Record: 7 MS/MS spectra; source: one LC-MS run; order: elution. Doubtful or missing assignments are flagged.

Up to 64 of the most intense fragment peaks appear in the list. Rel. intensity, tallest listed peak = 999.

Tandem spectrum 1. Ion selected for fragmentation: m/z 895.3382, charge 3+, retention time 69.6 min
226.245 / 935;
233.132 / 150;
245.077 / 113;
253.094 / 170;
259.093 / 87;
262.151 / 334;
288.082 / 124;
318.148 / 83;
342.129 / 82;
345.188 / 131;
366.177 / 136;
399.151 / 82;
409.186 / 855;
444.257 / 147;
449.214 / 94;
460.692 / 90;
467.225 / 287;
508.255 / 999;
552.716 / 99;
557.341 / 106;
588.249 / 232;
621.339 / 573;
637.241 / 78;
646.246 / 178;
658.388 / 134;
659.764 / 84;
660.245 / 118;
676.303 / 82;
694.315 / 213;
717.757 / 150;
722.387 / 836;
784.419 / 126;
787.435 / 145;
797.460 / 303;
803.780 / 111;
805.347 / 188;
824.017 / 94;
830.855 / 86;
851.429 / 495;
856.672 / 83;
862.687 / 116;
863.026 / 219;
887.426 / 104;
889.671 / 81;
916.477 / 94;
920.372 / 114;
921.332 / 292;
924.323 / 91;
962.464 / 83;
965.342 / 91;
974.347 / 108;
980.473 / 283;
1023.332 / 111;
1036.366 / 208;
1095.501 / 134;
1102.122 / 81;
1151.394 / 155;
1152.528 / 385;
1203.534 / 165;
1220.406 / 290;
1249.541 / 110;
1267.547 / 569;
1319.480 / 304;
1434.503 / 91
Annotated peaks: 262.15 (y2 +SR); 409.19 (y3 +M(ox)); 508.26 (y4 +V); 621.34 (y5 +L); 722.39 (y6 +T); 851.43 (y7 +E); 980.47 (y8 +E); 1095.50 (y9 +D); 1152.53 (y10 +G); 1267.55 (y11 +D); 253.09 (b2 +HD); 366.18 (b3 +L); 467.23 (b4 +T); 921.33 (b8); 1036.37 (b9 +D); 1151.39 (b10 +D); 345.19 (y3-CH4SO); 444.26 (y4-CH4SO); 557.34 (y5-CH4SO); 658.39 (y6-CH4SO); 787.44 (y7-CH4SO); 916.48 (y8-CH4SO); 962.46 (y8-H2O); 1249.54 (y11-H2O); 449.21 (b4-H2O); 694.32 (b7-H3PO4); 1220.41 (b11-H3PO4); 1319.48 (b12-H3PO4); 660.25 (b12-H3PO4²⁺); 1434.50 (b13-H3PO4); 717.76 (b13-H3PO4²⁺); 803.78 (b15-H3PO4²⁺); 1023.33 (b18-H2O²⁺); 245.08 (int(ED)); 259.09 (int(EE)); 288.08 (int(DGD))
Rank 1: HDLTS(ph)SAEDDS(ph)VDGDEETLVM(ox)SR
Match confidence: 0.55
Alternative assignments: HDLTSS(ph)AEDDS(ph)VDGDEETLVM(ox)SR, 0.40

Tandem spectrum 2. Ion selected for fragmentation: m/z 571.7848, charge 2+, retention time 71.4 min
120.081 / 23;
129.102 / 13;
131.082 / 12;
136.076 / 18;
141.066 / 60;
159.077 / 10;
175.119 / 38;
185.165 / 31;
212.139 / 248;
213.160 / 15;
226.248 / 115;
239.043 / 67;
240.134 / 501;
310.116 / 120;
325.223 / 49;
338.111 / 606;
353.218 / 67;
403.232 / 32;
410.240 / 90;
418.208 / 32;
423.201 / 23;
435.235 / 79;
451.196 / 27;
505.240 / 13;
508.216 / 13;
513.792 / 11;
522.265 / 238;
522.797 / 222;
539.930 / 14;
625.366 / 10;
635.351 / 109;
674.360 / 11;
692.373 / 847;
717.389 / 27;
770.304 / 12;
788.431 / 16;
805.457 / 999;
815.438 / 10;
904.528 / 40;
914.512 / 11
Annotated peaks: 175.12 (y1 +R); 435.24 (y3 +PY); 522.27 (y4 +S); 635.35 (y5 +L); 692.37 (y6 +G); 805.46 (y7 +I); 403.23 (y7²⁺); 904.53 (y8 +V); 239.04 (b2 +S(ph)A); 338.11 (b3 +V); 451.20 (b4 +I); 508.22 (b5 +G); 418.21 (y3-NH3); 505.24 (y4-NH3); 674.36 (y6-H2O); 788.43 (y7-NH3); 141.07 (b2-H3PO4); 240.13 (b3-H3PO4); 353.22 (b4-H3PO4); 410.24 (b5-H3PO4); 310.12 (a3); 423.20 (a4); 522.80 (prec-H3PO4²⁺); 185.17 (int(VI-CO)); 213.16 (int(VI)); 136.08 (Imm-Y)
Rank 1: S(ph)AVIGLSPYR
Match confidence: 0.99

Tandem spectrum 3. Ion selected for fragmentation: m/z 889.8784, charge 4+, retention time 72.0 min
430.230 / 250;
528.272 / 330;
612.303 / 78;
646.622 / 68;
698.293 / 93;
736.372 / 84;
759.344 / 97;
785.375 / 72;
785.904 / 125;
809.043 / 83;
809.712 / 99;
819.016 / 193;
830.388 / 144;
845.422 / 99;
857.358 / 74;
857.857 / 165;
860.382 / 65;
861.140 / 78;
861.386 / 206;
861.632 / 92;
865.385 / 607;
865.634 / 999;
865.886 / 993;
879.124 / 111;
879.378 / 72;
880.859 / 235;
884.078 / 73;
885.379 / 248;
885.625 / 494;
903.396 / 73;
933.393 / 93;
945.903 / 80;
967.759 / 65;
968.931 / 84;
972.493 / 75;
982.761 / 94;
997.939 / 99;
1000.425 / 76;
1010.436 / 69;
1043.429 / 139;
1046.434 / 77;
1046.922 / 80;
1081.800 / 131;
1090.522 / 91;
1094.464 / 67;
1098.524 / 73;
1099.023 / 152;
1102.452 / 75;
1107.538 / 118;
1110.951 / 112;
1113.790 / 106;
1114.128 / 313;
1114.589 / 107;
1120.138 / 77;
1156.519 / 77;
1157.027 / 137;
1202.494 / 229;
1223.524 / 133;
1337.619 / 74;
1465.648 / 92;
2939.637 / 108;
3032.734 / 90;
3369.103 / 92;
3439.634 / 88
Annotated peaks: 430.23 (y4); 830.39 (y8); 528.27 (y10²⁺ +PK); 1046.43 (y20²⁺); 1110.95 (y21²⁺ +E); 857.86 (y31⁴⁺); 860.38 (b7); 1223.52 (b10 +FSE); 1465.65 (b12 +LE); 933.39 (b25³⁺); 1113.79 (b30³⁺); 612.30 (y6-H2O); 785.38 (y16-H3PO4²⁺); 968.93 (y19-H3PO4²⁺); 1102.45 (y21-NH3²⁺); 1202.49 (b22-H3PO4²⁺); 865.39 (prec-H3PO4⁴⁺); 885.38 (prec-H2O⁴⁺); 885.63 (prec-NH3⁴⁺); 865.63 (prec-H3PO4⁴⁺ iso1); 865.89 (prec-H3PO4⁴⁺ iso2); 1114.13 (b30³⁺ iso1)
Rank 1: KAWEEDTFSELEGDDHTAGSES(ph)PKAEAEPDAK
Match confidence: 0.65
Alternative assignments: KAWEEDTFSELEGDDHTAGS(ph)ESPKAEAEPDAK, 0.15; KAWEEDTFSELEGDDHT(ph)AGSESPKAEAEPDAK, 0.10

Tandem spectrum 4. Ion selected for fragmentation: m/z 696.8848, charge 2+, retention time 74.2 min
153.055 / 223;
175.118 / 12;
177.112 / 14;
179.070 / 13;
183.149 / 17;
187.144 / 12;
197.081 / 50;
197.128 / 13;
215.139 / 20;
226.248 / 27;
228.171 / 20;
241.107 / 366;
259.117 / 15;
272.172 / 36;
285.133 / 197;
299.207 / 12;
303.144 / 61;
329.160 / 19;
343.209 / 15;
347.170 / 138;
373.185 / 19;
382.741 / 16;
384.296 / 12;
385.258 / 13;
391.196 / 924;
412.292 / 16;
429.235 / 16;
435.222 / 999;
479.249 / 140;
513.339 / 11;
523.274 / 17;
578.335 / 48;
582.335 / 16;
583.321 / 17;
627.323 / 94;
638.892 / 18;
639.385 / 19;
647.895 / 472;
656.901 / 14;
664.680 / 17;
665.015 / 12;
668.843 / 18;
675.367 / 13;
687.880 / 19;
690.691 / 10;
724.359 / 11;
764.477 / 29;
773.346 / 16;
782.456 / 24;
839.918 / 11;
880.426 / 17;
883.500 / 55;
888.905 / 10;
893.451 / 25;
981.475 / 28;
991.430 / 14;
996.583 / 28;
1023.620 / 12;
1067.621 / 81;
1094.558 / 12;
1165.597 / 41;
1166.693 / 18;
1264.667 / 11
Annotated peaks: 175.12 (y1 +R); 272.17 (y2 +P); 385.26 (y3 +L); 880.43 (y7); 981.48 (y8 +T); 1094.56 (y9 +L); 1165.60 (y10 +A); 1264.67 (y11 +V); 228.17 (b2 +KV); 299.21 (b3 +A); 412.29 (b4 +L); 513.34 (b5 +T); 582.34 (y5-H2O); 583.32 (y5-NH3); 782.46 (y7-H3PO4); 883.50 (y8-H3PO4); 996.58 (y9-H3PO4); 1067.62 (y10-H3PO4); 1166.69 (y11-H3PO4); 1023.62 (b10-H3PO4); 384.30 (a4); 647.90 (prec-H3PO4²⁺); 687.88 (prec-H2O²⁺)
Rank 1: KVALTS(ph)LQSLPR
Match confidence: 0.75
Alternative assignments: KVALTSLQS(ph)LPR, 0.20

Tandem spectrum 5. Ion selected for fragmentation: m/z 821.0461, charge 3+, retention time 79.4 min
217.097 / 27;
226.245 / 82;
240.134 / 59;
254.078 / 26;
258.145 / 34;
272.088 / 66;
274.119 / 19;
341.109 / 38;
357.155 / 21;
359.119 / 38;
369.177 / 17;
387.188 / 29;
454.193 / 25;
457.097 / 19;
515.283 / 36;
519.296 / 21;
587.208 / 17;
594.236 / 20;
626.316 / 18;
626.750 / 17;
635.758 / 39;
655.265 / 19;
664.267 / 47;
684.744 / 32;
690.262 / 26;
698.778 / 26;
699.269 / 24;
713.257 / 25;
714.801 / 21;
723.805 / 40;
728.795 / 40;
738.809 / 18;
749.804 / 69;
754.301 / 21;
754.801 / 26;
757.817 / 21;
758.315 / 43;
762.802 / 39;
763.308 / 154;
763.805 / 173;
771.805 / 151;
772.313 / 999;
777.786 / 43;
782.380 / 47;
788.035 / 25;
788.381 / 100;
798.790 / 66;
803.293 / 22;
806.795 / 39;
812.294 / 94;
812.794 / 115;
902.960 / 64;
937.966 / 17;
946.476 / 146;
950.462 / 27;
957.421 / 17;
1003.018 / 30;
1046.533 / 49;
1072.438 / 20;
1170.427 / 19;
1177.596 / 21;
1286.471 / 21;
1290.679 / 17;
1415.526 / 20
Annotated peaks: 519.30 (y4); 950.46 (y8); 1177.60 (y10 +NI); 1290.68 (y11 +L); 902.96 (y16²⁺); 946.48 (y17²⁺ +S); 1003.02 (y18²⁺ +L); 1046.53 (y19²⁺ +S); 457.10 (b4); 937.97 (y17-NH3²⁺); 272.09 (b3-H3PO4); 359.12 (b4-H3PO4); 788.38 (prec-H3PO4³⁺)
Rank 1: S(ph)SDSLSGTNELLNINSETPM(ox)KK
Match confidence: 0.60
Alternative assignments: SS(ph)DSLSGTNELLNINSETPM(ox)KK, 0.30

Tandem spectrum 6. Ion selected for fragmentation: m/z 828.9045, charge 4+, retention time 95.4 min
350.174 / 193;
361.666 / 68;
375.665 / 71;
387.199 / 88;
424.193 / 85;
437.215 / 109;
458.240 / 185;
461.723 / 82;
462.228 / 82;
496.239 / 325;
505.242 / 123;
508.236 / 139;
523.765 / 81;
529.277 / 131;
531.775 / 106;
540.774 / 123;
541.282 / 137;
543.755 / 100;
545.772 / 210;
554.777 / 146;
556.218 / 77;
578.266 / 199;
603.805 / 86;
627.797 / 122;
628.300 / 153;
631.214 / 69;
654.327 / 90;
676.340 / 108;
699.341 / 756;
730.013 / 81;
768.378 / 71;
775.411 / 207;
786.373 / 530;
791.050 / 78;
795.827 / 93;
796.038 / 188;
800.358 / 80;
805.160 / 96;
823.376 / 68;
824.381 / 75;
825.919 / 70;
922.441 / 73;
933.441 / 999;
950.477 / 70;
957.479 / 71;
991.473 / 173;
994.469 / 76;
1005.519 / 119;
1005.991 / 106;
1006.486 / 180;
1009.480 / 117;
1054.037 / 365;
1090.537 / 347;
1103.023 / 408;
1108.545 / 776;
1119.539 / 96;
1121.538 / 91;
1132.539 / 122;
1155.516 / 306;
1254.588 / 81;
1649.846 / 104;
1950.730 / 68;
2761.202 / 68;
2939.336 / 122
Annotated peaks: 387.20 (y3 +PDR); 699.34 (y6 +PTN); 350.17 (y6²⁺); 786.37 (y7 +S); 933.44 (y8 +F); 1119.54 (y10 +SV); 1103.02 (y21²⁺); 437.22 (b4); 676.34 (b7 +PAA); 775.41 (b8 +V); 922.44 (b9 +M(ox)); 461.72 (b9²⁺); 1009.48 (b10 +S); 505.24 (b10²⁺); 1108.55 (b11 +V); 554.78 (b11²⁺); 1054.04 (y21-H3PO4²⁺); 991.47 (b10-H2O); 496.24 (b10-H2O²⁺); 1090.54 (b11-H2O); 545.77 (b11-H2O²⁺); 823.38 (b16-H2O²⁺); 556.22 (int(PPPPS(ph))); 462.23 (b9²⁺ iso1)
Rank 1: VEHAPAAVM(ox)SVPPPPS(ph)PPPPAASVFSPTNPDR
Match confidence: 0.90

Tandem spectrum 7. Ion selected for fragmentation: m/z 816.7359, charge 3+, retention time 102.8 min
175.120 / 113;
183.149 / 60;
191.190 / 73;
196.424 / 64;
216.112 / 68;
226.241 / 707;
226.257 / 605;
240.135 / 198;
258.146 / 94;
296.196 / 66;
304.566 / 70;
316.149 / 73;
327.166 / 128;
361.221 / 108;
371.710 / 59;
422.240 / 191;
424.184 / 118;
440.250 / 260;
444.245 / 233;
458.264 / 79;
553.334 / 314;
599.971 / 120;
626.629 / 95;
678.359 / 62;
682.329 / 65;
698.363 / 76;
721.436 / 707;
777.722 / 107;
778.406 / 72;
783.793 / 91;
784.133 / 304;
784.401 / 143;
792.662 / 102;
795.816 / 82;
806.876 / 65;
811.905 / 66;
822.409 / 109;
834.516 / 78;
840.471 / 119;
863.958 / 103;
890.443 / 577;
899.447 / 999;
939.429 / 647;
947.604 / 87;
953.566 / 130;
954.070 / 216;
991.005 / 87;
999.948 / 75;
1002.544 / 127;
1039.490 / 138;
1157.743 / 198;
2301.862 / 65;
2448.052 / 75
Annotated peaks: 175.12 (y1 +R); 361.22 (y3 +VS); 840.47 (y8); 953.57 (y9 +I); 939.43 (y19²⁺); 1039.49 (y21²⁺ +SI); 258.15 (b3 +GSI); 458.26 (b5 +IS); 890.44 (y19-H3PO4²⁺); 240.14 (b3-H2O); 440.25 (b5-H2O); 553.33 (b6-H2O); 424.18 (int(PGGPD))
Rank 1: GSIISIPGGPDGGGS(ph)YIHASALVSR
Match confidence: 0.60
Alternative assignments: GSIIS(ph)IPGGPDGGGSYIHASALVSR, 0.25

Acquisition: The sample was sourced from Arabidopsis thaliana. The study tracks how the Arabidopsis phosphoproteome responds to abscisic acid over time in shoots and roots. Two-week-old wild-type Col-0 seedlings were treated with 50 µM ABA for 0, 15, 30 and 90 min, with three independent biological replicates per condition. The sample: strain: Col-0; genotype: wild type; material: root; treatment: abscisic acid (ABA); dose: 50 µM; time: 0 min; extract: phosphopeptide enrichment (HAMMOC). Peptides were generated by digestion with trypsin. Tandem mass spectra were obtained on Q Exactive by means of HCD fragmentation.